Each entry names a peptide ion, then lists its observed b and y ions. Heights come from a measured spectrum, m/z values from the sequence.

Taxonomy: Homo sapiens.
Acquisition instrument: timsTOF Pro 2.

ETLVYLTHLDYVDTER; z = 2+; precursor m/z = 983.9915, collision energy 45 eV
  231.098 = 999 <b2>
  344.182 = 219 <b3>
  405.209 = 680 <y3>
  443.250 = 792 <b4>
  520.236 = 762 <y4>
  606.313 = 225 <b5>
  820.445 = 331 <b7>
  897.395 = 508 <y7>
  957.504 = 349 <b8>
  1010.479 = 644 <y8>
  1070.588 = 668 <b9>
  1147.538 = 620 <y9>
  1248.585 = 550 <y10>
  1361.670 = 674 <y11>

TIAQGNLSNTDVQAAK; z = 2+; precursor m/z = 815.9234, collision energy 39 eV
  215.139 = 606 <b2>
  218.150 = 548 <y2>
  286.176 = 579 <b3>
  289.187 = 469 <y3>
  414.235 = 218 <b4>
  417.246 = 615 <y4>
  471.256 = 213 <b5>
  516.314 = 268 <y5>
  585.299 = 463 <b6>
  631.341 = 428 <y6>
  698.383 = 705 <b7>
  732.389 = 553 <y7>
  785.415 = 245 <b8>
  846.432 = 903 <y8>
  899.458 = 230 <b9>
  933.464 = 999 <y9>
  1046.548 = 402 <y10>
  1115.533 = 111 <b11>
  1160.591 = 265 <y11>
  1214.601 = 259 <b12>
  1217.612 = 591 <y12>
  1345.671 = 102 <y13>
  1413.697 = 44 <b14>
  1416.708 = 125 <y14>

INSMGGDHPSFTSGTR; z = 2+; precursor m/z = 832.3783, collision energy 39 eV
  333.188 = 838 <y3>
  521.268 = 305 <y5>
  668.336 = 527 <y6>
  675.277 = 272 <b7>
  755.368 = 633 <y7>
  812.336 = 999 <b8>
  852.421 = 682 <y8>
  989.480 = 677 <y9>
  1143.489 = 494 <b11>
  1349.590 = 272 <y13>
  1550.665 = 311 <y15>

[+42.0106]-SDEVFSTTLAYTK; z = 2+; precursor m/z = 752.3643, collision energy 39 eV
  245.077 = 494 <b2>
  374.119 = 604 <b3>
  411.224 = 466 <y3>
  473.188 = 999 <b4>
  482.261 = 313 <y4>
  595.345 = 282 <y5>
  620.256 = 279 <b5>
  696.393 = 296 <y6>
  707.288 = 341 <b6>
  797.440 = 409 <y7>
  884.472 = 514 <y8>
  1031.541 = 547 <y9>
  1130.609 = 361 <y10>

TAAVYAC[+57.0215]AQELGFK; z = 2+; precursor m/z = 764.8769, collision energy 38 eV
  244.129 = 828 <b3>
  343.198 = 607 <b4>
  351.203 = 475 <y3>
  464.287 = 744 <y4>
  506.261 = 318 <b5>
  577.298 = 553 <b6>
  593.329 = 500 <y5>
  721.388 = 999 <y6>
  792.425 = 333 <y7>
  808.366 = 529 <b8>
  936.424 = 651 <b9>
  952.456 = 353 <y8>
  1023.493 = 436 <y9>
  1065.467 = 191 <b10>
  1186.556 = 480 <y10>
  1235.573 = 122 <b12>
  1285.625 = 500 <y11>

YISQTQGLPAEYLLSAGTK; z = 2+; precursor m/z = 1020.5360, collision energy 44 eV
  305.182 = 663 <y3>
  364.187 = 999 <b3>
  463.251 = 885 <y5>
  576.335 = 892 <y6>
  593.293 = 928 <b5>
  689.419 = 970 <y7>
  778.373 = 799 <b7>
  852.483 = 585 <y8>
  891.457 = 714 <b8>
  1149.615 = 185 <y11>
  1447.779 = 635 <y14>

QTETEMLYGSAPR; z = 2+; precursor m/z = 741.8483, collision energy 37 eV
  343.209 = 484 <y3>
  460.204 = 477 <b4>
  487.262 = 433 <y5>
  589.246 = 285 <b5>
  650.326 = 999 <y6>
  720.287 = 424 <b6>
  763.410 = 658 <y7>
  894.450 = 212 <y8>
  996.434 = 193 <b8>
  1124.541 = 85 <y10>
  1253.583 = 288 <y11>

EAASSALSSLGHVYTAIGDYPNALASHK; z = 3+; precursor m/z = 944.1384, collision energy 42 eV
  284.172 = 680 <y2>
  419.233 = 796 <y8++>
  442.241 = 999 <y4>
  643.330 = 402 <y12++>
  837.458 = 254 <y8>
  915.947 = 657 <b19++>
  1000.521 = 361 <y9>
  1057.537 = 772 <y20++>
  1115.548 = 615 <y10>
  1172.569 = 712 <y11>
  1193.114 = 606 <y23++>

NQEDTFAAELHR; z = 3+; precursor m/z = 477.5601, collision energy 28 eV
  312.178 = 484 <y2>
  425.262 = 728 <y3>
  554.305 = 343 <y4>
  588.226 = 999 <b5>
  594.786 = 630 <y10++>
  625.342 = 479 <y5>
  696.379 = 603 <y6>
  843.447 = 500 <y7>
  944.495 = 635 <y8>

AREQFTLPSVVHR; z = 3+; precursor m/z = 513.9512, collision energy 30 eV
  312.178 = 264 <y2>
  347.703 = 662 <y6++>
  357.188 = 463 <b3>
  367.185 = 651 <b6++>
  404.245 = 689 <y7++>
  411.246 = 647 <y3>
  485.247 = 528 <b4>
  510.315 = 651 <y4>
  597.347 = 655 <y5>
  632.315 = 501 <b5>
  694.399 = 999 <y6>
  733.363 = 520 <b6>
  807.484 = 176 <y7>
  846.447 = 846 <b7>
  908.531 = 417 <y8>
  1030.532 = 333 <b9>

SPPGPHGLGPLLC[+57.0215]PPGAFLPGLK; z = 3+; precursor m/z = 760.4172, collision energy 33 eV
  414.271 = 799 <y4>
  498.797 = 999 <y10++>
  562.317 = 859 <b12++>
  573.278 = 613 <b6>
  578.813 = 753 <y11++>
  642.332 = 748 <b13++>
  674.424 = 646 <y6>
  690.858 = 971 <b14++>
  745.461 = 525 <y7>
  767.895 = 46 <b16++>
  800.405 = 604 <b9>
  802.482 = 190 <y8>
  899.535 = 497 <y9>
  996.588 = 390 <y10>
  1010.527 = 548 <b21++>
  1010.542 = 432 <b11>
  1048.080 = 590 <y21++>
  1123.626 = 404 <b12>
  1156.618 = 242 <y11>
  1283.656 = 567 <b13>

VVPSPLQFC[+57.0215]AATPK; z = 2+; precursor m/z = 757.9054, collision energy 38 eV
  345.213 = 379 <y3>
  383.229 = 999 <b4>
  647.318 = 455 <y6>
  721.424 = 327 <b7>
  794.387 = 592 <y7>
  922.445 = 758 <y8>
  1035.529 = 578 <y9>
  1132.582 = 260 <y10>
  1219.614 = 459 <y11>
  1316.667 = 502 <y12>

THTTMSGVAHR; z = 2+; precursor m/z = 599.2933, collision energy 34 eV
  239.114 = 841 <b2>
  383.215 = 415 <y3>
  441.209 = 683 <b4>
  626.337 = 358 <y6>
  757.377 = 279 <y7>
  815.372 = 936 <b8>
  858.425 = 999 <y8>
  959.473 = 515 <y9>